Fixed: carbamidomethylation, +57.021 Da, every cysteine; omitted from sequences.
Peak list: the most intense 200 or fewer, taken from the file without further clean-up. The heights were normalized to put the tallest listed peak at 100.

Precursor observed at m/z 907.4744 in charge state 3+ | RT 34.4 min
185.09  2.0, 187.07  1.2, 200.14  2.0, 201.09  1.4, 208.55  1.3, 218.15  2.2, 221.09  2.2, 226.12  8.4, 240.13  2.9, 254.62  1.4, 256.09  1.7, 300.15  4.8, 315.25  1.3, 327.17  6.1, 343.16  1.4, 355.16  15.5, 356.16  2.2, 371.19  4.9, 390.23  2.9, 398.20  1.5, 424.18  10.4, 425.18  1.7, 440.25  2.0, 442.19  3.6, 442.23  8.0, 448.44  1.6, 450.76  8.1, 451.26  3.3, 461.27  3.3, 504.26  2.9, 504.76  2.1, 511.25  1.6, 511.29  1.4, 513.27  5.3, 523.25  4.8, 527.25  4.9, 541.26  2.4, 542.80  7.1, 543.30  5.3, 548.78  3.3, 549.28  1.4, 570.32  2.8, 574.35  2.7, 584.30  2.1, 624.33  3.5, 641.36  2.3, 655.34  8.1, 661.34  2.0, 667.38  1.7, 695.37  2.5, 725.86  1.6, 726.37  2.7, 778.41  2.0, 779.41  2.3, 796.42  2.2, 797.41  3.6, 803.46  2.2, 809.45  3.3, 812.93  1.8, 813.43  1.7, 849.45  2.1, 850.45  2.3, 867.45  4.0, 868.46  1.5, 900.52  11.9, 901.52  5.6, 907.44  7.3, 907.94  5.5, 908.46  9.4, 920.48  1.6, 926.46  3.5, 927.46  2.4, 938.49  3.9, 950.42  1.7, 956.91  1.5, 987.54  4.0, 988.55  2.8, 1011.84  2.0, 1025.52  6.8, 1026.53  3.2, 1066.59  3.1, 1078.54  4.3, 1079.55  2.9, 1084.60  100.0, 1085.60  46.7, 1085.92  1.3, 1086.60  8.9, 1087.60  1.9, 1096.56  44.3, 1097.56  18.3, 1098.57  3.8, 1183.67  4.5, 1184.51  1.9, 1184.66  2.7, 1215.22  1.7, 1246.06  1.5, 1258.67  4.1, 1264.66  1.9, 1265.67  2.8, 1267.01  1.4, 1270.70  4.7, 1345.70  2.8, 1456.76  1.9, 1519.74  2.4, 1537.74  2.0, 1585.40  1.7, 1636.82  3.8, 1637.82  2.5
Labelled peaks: y2+ = 218.15; y4+ = 390.23; y5+ = 461.27; y6+ = 574.35; y8+ = 803.46; y9+ = 900.52; y9++ = 450.76; y10+ = 987.54; y11+ = 1084.60; y11++ = 542.80; y12+ = 1183.67; y13+ = 1270.70; y15+ = 1456.76; y17++ = 812.93; b3+ = 300.15; b4+ = 371.19; b5+ = 442.23; b6+ = 570.32; b7+ = 667.38; b9+ = 809.45; b11+ = 1025.52; b11++ = 513.27; b12+ = 1096.56; b12++ = 548.78; b14+ = 1264.66; b15++ = 661.34; b16++ = 725.86; b17+ = 1537.74; b18+ = 1636.82; y2-H2O+ = 200.14; y11-H2O+ = 1066.59; b11-H2O++ = 504.26; b12-H2O+ = 1078.54; b17-H2O+ = 1519.74; int(PS) = 185.09; int(GE) = 187.07; int(EA) = 201.09; int(PAG) = 226.12; int(PAA) = 240.13; int(PTQ) = 327.17; int(PAGE) = 355.16; int(PTQL) = 440.25; int(PAGES) = 442.19; int(PSPTQ) = 511.25; int(PTQLA) = 511.29; int(PAASEA) = 527.25; int(PAGESV) = 541.26; int(PSPTQL) = 624.33; int(PAGE) 13C = 356.16; y9++ 13C = 451.26; b11-H2O++ 13C = 504.76; y11++ 13C = 543.30; b12++ 13C = 549.28; y17++ 13C = 813.43; y9+ 13C = 901.52; y10+ 13C = 988.55; b11+ 13C = 1026.53; b12-H2O+ 13C = 1079.55; y11+ 13C = 1085.60; y11+ 13C2 = 1086.60; y11+ 13C3 = 1087.60; b12+ 13C = 1097.56; b12+ 13C2 = 1098.57; y12+ 13C = 1184.66; b14+ 13C = 1265.67; b18+ 13C = 1637.82
ID: AVEAAKPAASEAPAGESVPSPTQLATAAK
Probability: 0.98
Next best: n/a
Modifications: none
Molecular formula: C117H194N32O42
Calculated monoisotopic mass: 2719.4028 Da
Precursor mass error: -0.5 ppm
Matched intensity: 78%
Protein: Letm1 RBD domain-containing protein (CTHT_0073430, G0SHU7)
Residues: 114-142
Organism: Chaetomium thermophilum
Order not fixed by the main ion series: A1-E3, S10-E11, P13-A14, T22-Q23, T26-A27, A28-K29

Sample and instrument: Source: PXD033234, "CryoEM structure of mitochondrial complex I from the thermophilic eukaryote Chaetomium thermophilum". The material is from Thermochaetoides thermophila. Sample conditions: material: purified mitochondrial complex I. The proteins had been digested by trypsin. Acquisition details: instrument Orbitrap Fusion Lumos, fragmentation HCD.